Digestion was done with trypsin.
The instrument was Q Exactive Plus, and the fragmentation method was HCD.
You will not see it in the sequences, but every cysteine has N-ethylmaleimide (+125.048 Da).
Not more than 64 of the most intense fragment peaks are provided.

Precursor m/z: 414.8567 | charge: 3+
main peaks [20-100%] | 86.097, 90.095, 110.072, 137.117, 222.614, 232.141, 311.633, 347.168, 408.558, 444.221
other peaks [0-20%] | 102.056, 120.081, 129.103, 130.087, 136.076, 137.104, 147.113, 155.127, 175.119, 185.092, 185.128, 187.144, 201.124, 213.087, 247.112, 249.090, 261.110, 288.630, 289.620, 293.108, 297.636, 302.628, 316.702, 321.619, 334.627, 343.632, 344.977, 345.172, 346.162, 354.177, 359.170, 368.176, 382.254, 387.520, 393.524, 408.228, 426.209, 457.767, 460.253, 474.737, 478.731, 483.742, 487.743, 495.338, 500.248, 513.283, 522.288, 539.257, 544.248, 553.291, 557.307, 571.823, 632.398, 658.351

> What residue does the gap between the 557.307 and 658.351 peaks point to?
The observed gap, 101.044, agrees with the residue mass of threonine (T), 101.048.

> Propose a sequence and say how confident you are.
M(ox)EGNHTLPN(deam)GR
Confidence: 0.99
Other possibilities: nothing close

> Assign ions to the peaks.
{"imm L/I": 86.097, "imm E": 102.056, "imm H": 110.072, "y1": 175.119, "b2-64": 213.087, "y4^2": 222.614, "y2": 232.141, "a2": 249.090, "b5^2": 293.108, "b6-18^2": 334.627, "b6^2": 343.632, "y3": 347.168, "prec-64^3": 393.524, "y4-18": 426.209, "y4": 444.221, "y9-18^2": 474.737, "y9^2": 483.742, "y10-18^2": 539.257, "y5": 557.307, "y6": 658.351}

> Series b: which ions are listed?
b5 and b6.

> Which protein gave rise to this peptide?
Protein kinase shaggy (sgg, P18431), residues 343 to 353 (shared; other genes: 2).

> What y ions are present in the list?
y1, y2, y3, y4, y5, y6 and y9.